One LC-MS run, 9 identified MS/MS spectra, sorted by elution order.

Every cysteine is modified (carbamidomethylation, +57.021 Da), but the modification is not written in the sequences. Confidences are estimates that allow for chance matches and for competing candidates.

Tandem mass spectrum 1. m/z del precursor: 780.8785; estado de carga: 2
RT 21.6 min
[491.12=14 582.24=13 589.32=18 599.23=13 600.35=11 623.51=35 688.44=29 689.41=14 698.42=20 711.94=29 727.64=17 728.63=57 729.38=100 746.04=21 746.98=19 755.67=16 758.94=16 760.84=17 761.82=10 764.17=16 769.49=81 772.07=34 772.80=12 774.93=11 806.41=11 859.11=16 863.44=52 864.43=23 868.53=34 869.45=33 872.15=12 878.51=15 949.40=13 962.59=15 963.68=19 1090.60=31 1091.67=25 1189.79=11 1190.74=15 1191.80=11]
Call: NGEAVQVGDTVTAGDK, 90%
Marked peaks:
[491.12=14[unassigned] 582.24=13[b(6)-NH3] 589.32=18[unassigned] 599.23=13[b(6)] 600.35=11[unassigned] 623.51=35[unassigned] 688.44=29[unassigned] 689.41=14[unassigned] 698.42=20[b(7)] 711.94=29[unassigned] 727.64=17[unassigned] 728.63=57[unassigned] 729.38=100[unassigned] 746.04=21[unassigned] 746.98=19[unassigned] 755.67=16[unassigned] 758.94=16[unassigned] 760.84=17[unassigned] 761.82=10[unassigned] 764.17=16[unassigned] 769.49=81[unassigned] 772.07=34[prec-H2O++] 772.80=12[unassigned] 774.93=11[unassigned] 806.41=11[y(8)] 859.11=16[unassigned] 863.44=52[y(9)] 864.43=23[y(9) isotope] 868.53=34[unassigned] 869.45=33[unassigned] 872.15=12[unassigned] 878.51=15[unassigned] 949.40=13[unassigned] 962.59=15[y(10)] 963.68=19[unassigned] 1090.60=31[y(11)] 1091.67=25[y(11) isotope] 1189.79=11[y(12)] 1190.74=15[unassigned] 1191.80=11[unassigned]]

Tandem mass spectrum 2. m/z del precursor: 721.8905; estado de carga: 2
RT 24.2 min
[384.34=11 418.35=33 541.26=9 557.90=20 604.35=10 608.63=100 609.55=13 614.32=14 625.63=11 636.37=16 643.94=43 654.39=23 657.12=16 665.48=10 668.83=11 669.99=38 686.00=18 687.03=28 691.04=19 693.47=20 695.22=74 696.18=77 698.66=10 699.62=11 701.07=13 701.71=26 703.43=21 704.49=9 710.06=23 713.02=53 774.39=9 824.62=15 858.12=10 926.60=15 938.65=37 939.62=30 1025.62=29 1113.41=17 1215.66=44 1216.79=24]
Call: NINYNVAHVSLAK, 99%
Marked peaks:
[384.34=11[unassigned] 418.35=33[y(4)] 541.26=9[unassigned] 557.90=20[unassigned] 604.35=10[unassigned] 608.63=100[y(11)++] 609.55=13[unassigned] 614.32=14[unassigned] 625.63=11[unassigned] 636.37=16[unassigned] 643.94=43[unassigned] 654.39=23[y(6)] 657.12=16[unassigned] 665.48=10[unassigned] 668.83=11[unassigned] 669.99=38[unassigned] 686.00=18[unassigned] 687.03=28[unassigned] 691.04=19[unassigned] 693.47=20[unassigned] 695.22=74[unassigned] 696.18=77[unassigned] 698.66=10[unassigned] 699.62=11[unassigned] 701.07=13[unassigned] 701.71=26[unassigned] 703.43=21[unassigned] 704.49=9[unassigned] 710.06=23[unassigned] 713.02=53[prec-H2O++] 774.39=9[unassigned] 824.62=15[y(8)] 858.12=10[unassigned] 926.60=15[b(8)] 938.65=37[y(9)] 939.62=30[unassigned] 1025.62=29[b(9)] 1113.41=17[unassigned] 1215.66=44[y(11)] 1216.79=24[y(11) isotope]]

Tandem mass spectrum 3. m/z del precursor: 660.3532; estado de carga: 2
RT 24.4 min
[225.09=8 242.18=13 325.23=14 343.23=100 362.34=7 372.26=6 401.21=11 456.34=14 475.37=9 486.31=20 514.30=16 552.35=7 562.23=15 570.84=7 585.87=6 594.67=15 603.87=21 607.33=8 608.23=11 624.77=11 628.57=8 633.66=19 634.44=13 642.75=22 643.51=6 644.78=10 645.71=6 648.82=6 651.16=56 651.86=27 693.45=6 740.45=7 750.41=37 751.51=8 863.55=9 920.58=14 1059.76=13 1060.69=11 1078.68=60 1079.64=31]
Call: IQGTGLGMSISQK, 99%
Marked peaks:
[225.09=8[b(2)-NH3] 242.18=13[b(2)] 325.23=14[unassigned] 343.23=100[unassigned] 362.34=7[y(3)] 372.26=6[a(4)] 401.21=11[unassigned] 456.34=14[unassigned] 475.37=9[y(4)] 486.31=20[unassigned] 514.30=16[unassigned] 552.35=7[b(6)-H2O] 562.23=15[y(5)] 570.84=7[unassigned] 585.87=6[unassigned] 594.67=15[unassigned] 603.87=21[y(12)++] 607.33=8[unassigned] 608.23=11[unassigned] 624.77=11[unassigned] 628.57=8[unassigned] 633.66=19[unassigned] 634.44=13[unassigned] 642.75=22[unassigned] 643.51=6[unassigned] 644.78=10[unassigned] 645.71=6[unassigned] 648.82=6[unassigned] 651.16=56[prec-H2O++] 651.86=27[unassigned] 693.45=6[y(6)] 740.45=7[b(8)-H2O] 750.41=37[y(7)] 751.51=8[y(7) isotope] 863.55=9[y(8)] 920.58=14[y(9)] 1059.76=13[unassigned] 1060.69=11[unassigned] 1078.68=60[y(11)] 1079.64=31[y(11) isotope]]

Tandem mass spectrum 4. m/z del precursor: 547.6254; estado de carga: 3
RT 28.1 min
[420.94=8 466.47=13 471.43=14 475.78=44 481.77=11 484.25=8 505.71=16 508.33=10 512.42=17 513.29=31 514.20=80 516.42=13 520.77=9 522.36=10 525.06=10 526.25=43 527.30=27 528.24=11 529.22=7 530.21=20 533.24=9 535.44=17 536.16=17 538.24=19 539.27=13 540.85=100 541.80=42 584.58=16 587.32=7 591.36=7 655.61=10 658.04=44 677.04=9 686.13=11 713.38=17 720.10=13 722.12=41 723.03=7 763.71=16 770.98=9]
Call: TPQFILTWQGQHGK, 99%
Marked peaks:
[420.94=8[y(7)++] 466.47=13[unassigned] 471.43=14[y(8)++] 475.78=44[unassigned] 481.77=11[unassigned] 484.25=8[unassigned] 505.71=16[unassigned] 508.33=10[unassigned] 512.42=17[unassigned] 513.29=31[unassigned] 514.20=80[y(13)+++] 516.42=13[unassigned] 520.77=9[unassigned] 522.36=10[unassigned] 525.06=10[unassigned] 526.25=43[y(5)] 527.30=27[unassigned] 528.24=11[unassigned] 529.22=7[unassigned] 530.21=20[unassigned] 533.24=9[unassigned] 535.44=17[unassigned] 536.16=17[unassigned] 538.24=19[unassigned] 539.27=13[unassigned] 540.85=100[unassigned] 541.80=42[unassigned] 584.58=16[y(10)++] 587.32=7[b(5)] 591.36=7[unassigned] 655.61=10[unassigned] 658.04=44[y(11)++] 677.04=9[unassigned] 686.13=11[unassigned] 713.38=17[unassigned] 720.10=13[unassigned] 722.12=41[y(12)++] 723.03=7[unassigned] 763.71=16[unassigned] 770.98=9[unassigned]]

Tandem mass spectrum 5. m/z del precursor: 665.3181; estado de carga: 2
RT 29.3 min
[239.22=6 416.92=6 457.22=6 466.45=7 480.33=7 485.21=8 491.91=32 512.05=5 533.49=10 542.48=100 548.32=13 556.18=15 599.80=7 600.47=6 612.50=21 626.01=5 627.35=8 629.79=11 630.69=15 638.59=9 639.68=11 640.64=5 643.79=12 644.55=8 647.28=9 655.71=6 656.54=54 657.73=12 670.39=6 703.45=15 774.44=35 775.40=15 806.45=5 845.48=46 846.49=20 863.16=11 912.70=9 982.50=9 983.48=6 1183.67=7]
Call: MDTHAFFYGLK, 99%
Marked peaks:
[239.22=6[unassigned] 416.92=6[unassigned] 457.22=6[a(4)] 466.45=7[unassigned] 480.33=7[y(4)] 485.21=8[b(4)] 491.91=32[y(8)++] 512.05=5[unassigned] 533.49=10[y(9)-H2O++] 542.48=100[y(9)++] 548.32=13[unassigned] 556.18=15[b(5)] 599.80=7[y(10)++] 600.47=6[unassigned] 612.50=21[unassigned] 626.01=5[unassigned] 627.35=8[y(5)] 629.79=11[unassigned] 630.69=15[unassigned] 638.59=9[unassigned] 639.68=11[unassigned] 640.64=5[unassigned] 643.79=12[unassigned] 644.55=8[unassigned] 647.28=9[unassigned] 655.71=6[unassigned] 656.54=54[prec-H2O++] 657.73=12[unassigned] 670.39=6[unassigned] 703.45=15[b(6)] 774.44=35[y(6)] 775.40=15[y(6) isotope] 806.45=5[unassigned] 845.48=46[y(7)] 846.49=20[y(7) isotope] 863.16=11[unassigned] 912.70=9[unassigned] 982.50=9[y(8)] 983.48=6[y(8) isotope] 1183.67=7[b(10)]]

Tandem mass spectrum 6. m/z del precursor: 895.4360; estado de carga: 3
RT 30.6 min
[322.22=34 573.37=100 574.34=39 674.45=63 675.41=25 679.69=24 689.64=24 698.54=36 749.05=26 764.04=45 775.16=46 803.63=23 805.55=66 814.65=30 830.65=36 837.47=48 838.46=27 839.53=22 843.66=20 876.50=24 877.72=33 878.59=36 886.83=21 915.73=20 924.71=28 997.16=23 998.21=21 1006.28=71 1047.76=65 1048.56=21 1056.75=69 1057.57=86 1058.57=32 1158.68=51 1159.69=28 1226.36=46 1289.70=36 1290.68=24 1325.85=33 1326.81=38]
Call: IPVIHGDTTTCSIMTYGYTPELSK, 90%
Marked peaks:
[322.22=34[unassigned] 573.37=100[y(5)] 574.34=39[y(5) isotope] 674.45=63[y(6)] 675.41=25[y(6) isotope] 679.69=24[unassigned] 689.64=24[b(13)-H2O++] 698.54=36[b(13)++] 749.05=26[y(20)-H2O+++ or y(20)-NH3+++] 764.04=45[b(14)++] 775.16=46[unassigned] 803.63=23[unassigned] 805.55=66[b(15)-H2O++ or a(8)] 814.65=30[b(15)++] 830.65=36[unassigned] 837.47=48[y(7)] 838.46=27[y(7) isotope] 839.53=22[unassigned] 843.66=20[unassigned] 876.50=24[unassigned] 877.72=33[unassigned] 878.59=36[unassigned] 886.83=21[unassigned] 915.73=20[b(17)-H2O++] 924.71=28[b(17)++] 997.16=23[b(18)-H2O++] 998.21=21[unassigned] 1006.28=71[b(18)++] 1047.76=65[b(19)-H2O++] 1048.56=21[unassigned] 1056.75=69[b(19)++] 1057.57=86[y(9)] 1058.57=32[y(9) isotope] 1158.68=51[y(10)] 1159.69=28[y(10) isotope] 1226.36=46[b(22)++] 1289.70=36[y(11)] 1290.68=24[y(11) isotope] 1325.85=33[unassigned] 1326.81=38[unassigned]]

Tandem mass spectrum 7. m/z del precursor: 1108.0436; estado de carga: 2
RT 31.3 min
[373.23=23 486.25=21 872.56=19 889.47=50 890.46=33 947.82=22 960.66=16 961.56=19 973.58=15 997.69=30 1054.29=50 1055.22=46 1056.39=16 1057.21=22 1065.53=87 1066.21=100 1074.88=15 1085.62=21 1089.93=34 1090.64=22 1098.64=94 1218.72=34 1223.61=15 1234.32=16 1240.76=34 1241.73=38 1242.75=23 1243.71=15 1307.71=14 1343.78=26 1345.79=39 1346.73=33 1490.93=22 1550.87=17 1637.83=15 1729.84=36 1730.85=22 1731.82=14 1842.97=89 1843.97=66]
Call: KGTYGAFFTMNPEVADIPEK, 90%
Marked peaks:
[373.23=23[y(3)] 486.25=21[y(4)] 872.56=19[b(8)] 889.47=50[unassigned] 890.46=33[unassigned] 947.82=22[unassigned] 960.66=16[unassigned] 961.56=19[b(18)-H2O++] 973.58=15[b(9)] 997.69=30[y(9)] 1054.29=50[unassigned] 1055.22=46[unassigned] 1056.39=16[unassigned] 1057.21=22[unassigned] 1065.53=87[unassigned] 1066.21=100[unassigned] 1074.88=15[unassigned] 1085.62=21[unassigned] 1089.93=34[unassigned] 1090.64=22[unassigned] 1098.64=94[prec-H2O++] 1218.72=34[b(11)] 1223.61=15[unassigned] 1234.32=16[unassigned] 1240.76=34[unassigned] 1241.73=38[unassigned] 1242.75=23[y(11)] 1243.71=15[y(11) isotope] 1307.71=14[unassigned] 1343.78=26[y(12)] 1345.79=39[unassigned] 1346.73=33[unassigned] 1490.93=22[y(13)] 1550.87=17[unassigned] 1637.83=15[y(14)] 1729.84=36[b(16)] 1730.85=22[b(16) isotope] 1731.82=14[unassigned] 1842.97=89[b(17)] 1843.97=66[b(17) isotope]]

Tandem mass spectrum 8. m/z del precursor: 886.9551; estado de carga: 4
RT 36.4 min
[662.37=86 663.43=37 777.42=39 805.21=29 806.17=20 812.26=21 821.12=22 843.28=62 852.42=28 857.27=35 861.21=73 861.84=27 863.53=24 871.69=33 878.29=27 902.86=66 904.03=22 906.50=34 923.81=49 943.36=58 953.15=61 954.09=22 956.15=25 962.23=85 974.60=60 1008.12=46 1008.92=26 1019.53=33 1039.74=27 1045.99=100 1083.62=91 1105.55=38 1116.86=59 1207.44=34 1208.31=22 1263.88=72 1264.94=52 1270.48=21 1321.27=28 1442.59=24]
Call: TPVILTPHFGEFSTLTGVDREDILEDPIGYGR, 90%
Marked peaks:
[662.37=86[y(6)] 663.43=37[y(6) isotope] 777.42=39[y(7)] 805.21=29[b(22)+++] 806.17=20[unassigned] 812.26=21[unassigned] 821.12=22[b(15)++] 843.28=62[unassigned] 852.42=28[unassigned] 857.27=35[unassigned] 861.21=73[unassigned] 861.84=27[unassigned] 863.53=24[unassigned] 871.69=33[b(16)++] 878.29=27[unassigned] 902.86=66[y(16)++] 904.03=22[unassigned] 906.50=34[y(8)] 923.81=49[b(25)+++] 943.36=58[unassigned] 953.15=61[y(17)++] 954.09=22[unassigned] 956.15=25[unassigned] 962.23=85[b(26)+++] 974.60=60[unassigned] 1008.12=46[y(27)+++] 1008.92=26[unassigned] 1019.53=33[y(9)] 1039.74=27[unassigned] 1045.99=100[unassigned] 1083.62=91[y(29)+++] 1105.55=38[b(30)+++] 1116.86=59[unassigned] 1207.44=34[b(22)++] 1208.31=22[unassigned] 1263.88=72[b(23)++] 1264.94=52[unassigned] 1270.48=21[y(23)++] 1321.27=28[unassigned] 1442.59=24[b(26)++]]

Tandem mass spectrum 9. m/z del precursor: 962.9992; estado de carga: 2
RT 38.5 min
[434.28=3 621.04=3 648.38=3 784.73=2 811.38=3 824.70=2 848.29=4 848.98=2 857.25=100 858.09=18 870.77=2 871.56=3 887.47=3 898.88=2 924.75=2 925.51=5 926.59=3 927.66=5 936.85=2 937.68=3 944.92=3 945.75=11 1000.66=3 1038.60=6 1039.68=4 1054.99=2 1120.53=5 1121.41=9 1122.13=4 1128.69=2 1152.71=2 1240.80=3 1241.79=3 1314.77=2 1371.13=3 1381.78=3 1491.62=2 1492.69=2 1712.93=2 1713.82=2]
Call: VLPSFDDILNYDVSLSK, 90%
Marked peaks:
[434.28=3[y(4)] 621.04=3[unassigned] 648.38=3[y(6)] 784.73=2[unassigned] 811.38=3[y(7)] 824.70=2[unassigned] 848.29=4[unassigned] 848.98=2[unassigned] 857.25=100[y(15)++] 858.09=18[unassigned] 870.77=2[unassigned] 871.56=3[unassigned] 887.47=3[b(8)] 898.88=2[unassigned] 924.75=2[unassigned] 925.51=5[y(8)] 926.59=3[y(8) isotope] 927.66=5[unassigned] 936.85=2[unassigned] 937.68=3[unassigned] 944.92=3[unassigned] 945.75=11[unassigned] 1000.66=3[b(9)] 1038.60=6[y(9)] 1039.68=4[y(9) isotope] 1054.99=2[unassigned] 1120.53=5[unassigned] 1121.41=9[unassigned] 1122.13=4[unassigned] 1128.69=2[unassigned] 1152.71=2[unassigned] 1240.80=3[unassigned] 1241.79=3[unassigned] 1314.77=2[unassigned] 1371.13=3[unassigned] 1381.78=3[y(12)] 1491.62=2[unassigned] 1492.69=2[unassigned] 1712.93=2[y(15)] 1713.82=2[y(15) isotope]]

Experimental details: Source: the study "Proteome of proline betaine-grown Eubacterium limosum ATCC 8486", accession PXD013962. Sample source (organism): Eubacterium limosum. The study asks which enzymes let the human gut acetogen Eubacterium limosum demethylate proline betaine to N-methyl proline. Cells grown on defined medium with proline betaine were profiled by proteomics, and the proteomes were compared with lactate-grown cells to find the proline betaine:tetrahydrofolate methyltransferase system. Anaerobic cultures harvested at OD600 0.45; cryogrinding, RIPA and urea/thiourea lysis, TCA precipitation, trypsin digestion; 2D LC (high-pH C18, 8 fractions, then low-pH C18) on Orbitrap Fusion with CID/ETD ion-trap MS2. Experimental condition: strain: ATCC 8486; material: cells; medium: defined medium with 50 mM proline betaine; treatment: growth substrate proline betaine. The protease used was trypsin. MS/MS acquired on Orbitrap Fusion. Low-resolution MS/MS; allow 0.5 m/z on fragment masses.